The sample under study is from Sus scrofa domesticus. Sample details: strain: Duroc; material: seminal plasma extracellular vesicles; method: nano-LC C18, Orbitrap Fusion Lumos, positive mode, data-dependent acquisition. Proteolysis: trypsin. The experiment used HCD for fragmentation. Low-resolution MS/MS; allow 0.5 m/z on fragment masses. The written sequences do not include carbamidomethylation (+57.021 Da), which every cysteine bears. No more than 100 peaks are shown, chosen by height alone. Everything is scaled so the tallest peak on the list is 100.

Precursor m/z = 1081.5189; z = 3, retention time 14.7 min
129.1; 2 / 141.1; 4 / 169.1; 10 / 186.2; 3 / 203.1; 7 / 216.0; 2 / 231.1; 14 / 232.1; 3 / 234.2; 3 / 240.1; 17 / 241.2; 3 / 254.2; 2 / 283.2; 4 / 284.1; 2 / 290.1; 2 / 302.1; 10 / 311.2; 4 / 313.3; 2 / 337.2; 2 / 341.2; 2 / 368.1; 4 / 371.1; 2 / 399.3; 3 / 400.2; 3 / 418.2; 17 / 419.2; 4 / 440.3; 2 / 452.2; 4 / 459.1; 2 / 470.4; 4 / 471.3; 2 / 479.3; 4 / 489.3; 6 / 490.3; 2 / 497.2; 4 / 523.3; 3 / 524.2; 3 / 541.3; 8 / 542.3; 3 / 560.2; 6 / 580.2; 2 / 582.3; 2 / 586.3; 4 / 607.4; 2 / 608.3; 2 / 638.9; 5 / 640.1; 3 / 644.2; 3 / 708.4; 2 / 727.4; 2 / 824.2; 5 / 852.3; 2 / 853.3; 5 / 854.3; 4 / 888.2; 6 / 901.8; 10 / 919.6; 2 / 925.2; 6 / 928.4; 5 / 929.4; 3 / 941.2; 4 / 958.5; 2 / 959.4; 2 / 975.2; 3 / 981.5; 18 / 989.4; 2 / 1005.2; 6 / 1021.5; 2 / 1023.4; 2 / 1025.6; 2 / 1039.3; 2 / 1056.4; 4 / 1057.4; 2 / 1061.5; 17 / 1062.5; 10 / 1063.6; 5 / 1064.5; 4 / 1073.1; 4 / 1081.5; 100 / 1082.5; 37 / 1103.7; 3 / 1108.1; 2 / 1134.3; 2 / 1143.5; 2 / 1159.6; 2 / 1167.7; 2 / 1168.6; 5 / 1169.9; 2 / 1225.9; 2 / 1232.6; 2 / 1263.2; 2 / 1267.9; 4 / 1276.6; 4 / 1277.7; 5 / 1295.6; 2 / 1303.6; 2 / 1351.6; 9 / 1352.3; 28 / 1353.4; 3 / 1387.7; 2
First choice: TEAPAAPAAQETKSDGAPASDSKPSSTEAAPSSK
Confidence in the match: confident, 99%
Theoretical neutral mass: 3241.5222 Da; Precursor mass error: +3.9 ppm; Share of listed intensity explained: 35%; Bond coverage: 16 of 33; Source protein: Brain abundant membrane attached signal protein 1 (BASP1, A0A8D0PSH7); Location: 152-185; Species: Sus scrofa; Residues the ladder does not order: T1-E2, P7-A8, A9-E11, T12-D15, G16-A17, P18-D21, S22-K23, P24-T27, P31-S32, S33-K34
Fragment assignments:
234.2 → y2
418.2 → y4
489.3 → y5
560.2 → y6
1061.5 → y11
1276.6 → y13
638.9 → y13++
824.2 → y17++
888.2 → y19++
1103.7 → y23++
1267.9 → y26++
1351.6 → y28++
901.8 → y28+++
925.2 → y29+++
981.5 → y31+++
231.1 → b2
302.1 → b3
399.3 → b4
470.4 → b5
541.3 → b6
1277.7 → b27++
129.1 → y1-H2O
452.2 → b5-H2O
523.3 → b6-H2O
203.1 → a2
419.2 → y4 13C
490.3 → y5 13C
1062.5 → y11 13C